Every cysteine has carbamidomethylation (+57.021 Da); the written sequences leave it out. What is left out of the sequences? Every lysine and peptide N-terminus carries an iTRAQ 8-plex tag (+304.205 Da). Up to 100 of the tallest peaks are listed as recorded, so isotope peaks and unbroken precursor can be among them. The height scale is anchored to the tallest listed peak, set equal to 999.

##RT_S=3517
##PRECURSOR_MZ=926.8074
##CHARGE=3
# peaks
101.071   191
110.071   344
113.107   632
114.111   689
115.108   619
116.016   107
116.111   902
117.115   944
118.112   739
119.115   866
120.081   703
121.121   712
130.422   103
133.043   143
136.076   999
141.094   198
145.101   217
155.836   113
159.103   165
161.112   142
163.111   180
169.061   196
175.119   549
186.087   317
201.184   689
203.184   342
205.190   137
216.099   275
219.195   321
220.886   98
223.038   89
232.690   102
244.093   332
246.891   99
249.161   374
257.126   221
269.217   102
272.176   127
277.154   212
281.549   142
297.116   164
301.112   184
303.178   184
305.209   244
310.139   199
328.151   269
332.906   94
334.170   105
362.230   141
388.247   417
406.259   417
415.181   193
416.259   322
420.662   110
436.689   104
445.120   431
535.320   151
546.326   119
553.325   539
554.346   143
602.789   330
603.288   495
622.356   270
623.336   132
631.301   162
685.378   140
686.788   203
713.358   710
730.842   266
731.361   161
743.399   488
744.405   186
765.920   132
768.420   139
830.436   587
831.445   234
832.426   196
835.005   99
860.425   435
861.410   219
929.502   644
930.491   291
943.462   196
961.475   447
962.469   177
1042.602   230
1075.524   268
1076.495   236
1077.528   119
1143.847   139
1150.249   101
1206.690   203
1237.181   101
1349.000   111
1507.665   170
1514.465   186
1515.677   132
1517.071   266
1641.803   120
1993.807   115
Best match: TFCFTNEGQALYLVSPTEIQR
ID confidence: almost certain
Mods: only the fixed ones; Molecular formula: C117[13C]7H192N31[15N]O38S; Precursor error: +0.1 ppm; Share of listed intensity explained: 56%; Observed mass: 2777.400 Da; Order taken from the database: E7-Y12, P16-E18
Identified fragments: 175.119: y1 +R, 303.178: y2 +Q, 416.259: y3 +I, 743.399: y6 +PTE, 830.436: y7 +S, 929.502: y8 +V, 1042.602: y9 +L, 406.259: b1 +T, 553.325: b2 +F, 713.358: b3 +C, 860.425: b4 +F, 961.475: b5 +T, 1075.524: b6 +N, 535.320: b2-H2O, 943.462: b5-H2O, 832.426: a4, 257.126: GQA internal, 301.112: NEG internal, 310.139: PTE-H2O internal, 328.151: PTE internal, 415.181: SPTE internal, 101.071: imm. Q, 133.043: imm. C(cam), 136.076: imm. Y, 305.209: intact tag, 113.107: reporter ion, 114.111: reporter ion, 115.108: reporter ion, 116.111: reporter ion, 117.115: reporter ion, 118.112: reporter ion, 119.115: reporter ion, 121.121: reporter ion, 744.405: y6+i, 831.445: y7+i, 930.491: y8+i, 962.469: b5+i

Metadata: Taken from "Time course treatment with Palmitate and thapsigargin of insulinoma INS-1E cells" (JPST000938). Sample source (organism): Rattus rattus. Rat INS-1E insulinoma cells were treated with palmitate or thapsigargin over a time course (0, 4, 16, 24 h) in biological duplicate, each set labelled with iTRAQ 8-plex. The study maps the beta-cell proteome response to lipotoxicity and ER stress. Sample conditions: material: INS-1E insulinoma cells; strain: INS-1E. Proteins were cut into peptides with trypsin. The peptide ions were fragmented by HCD; the mass spectrometer was LTQ Orbitrap Velos.